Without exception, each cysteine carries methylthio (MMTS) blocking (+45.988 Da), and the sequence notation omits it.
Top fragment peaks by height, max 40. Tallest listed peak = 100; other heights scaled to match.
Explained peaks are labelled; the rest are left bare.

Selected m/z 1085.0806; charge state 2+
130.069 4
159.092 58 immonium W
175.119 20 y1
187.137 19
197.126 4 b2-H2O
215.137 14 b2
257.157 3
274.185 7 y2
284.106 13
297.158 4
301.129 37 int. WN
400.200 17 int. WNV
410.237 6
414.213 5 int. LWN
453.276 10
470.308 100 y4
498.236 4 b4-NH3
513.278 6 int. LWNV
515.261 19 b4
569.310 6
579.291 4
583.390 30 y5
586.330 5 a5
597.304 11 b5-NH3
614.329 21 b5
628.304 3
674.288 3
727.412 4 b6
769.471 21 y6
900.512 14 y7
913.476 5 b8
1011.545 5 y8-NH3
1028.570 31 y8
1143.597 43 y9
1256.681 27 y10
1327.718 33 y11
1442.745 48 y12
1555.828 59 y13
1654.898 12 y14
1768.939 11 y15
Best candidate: TLWNVLDAIDQMWLPVVR - high, 99%
Error: +0.7 ppm
Explained intensity: 90%
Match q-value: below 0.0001
Order not fixed by the main ion series: T1-L2, P15-V16

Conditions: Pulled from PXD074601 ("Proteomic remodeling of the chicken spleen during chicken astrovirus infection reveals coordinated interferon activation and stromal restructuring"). The analysed material came from Gallus gallus. Peptides were generated by digestion with trypsin. Source instrument: Q Exactive.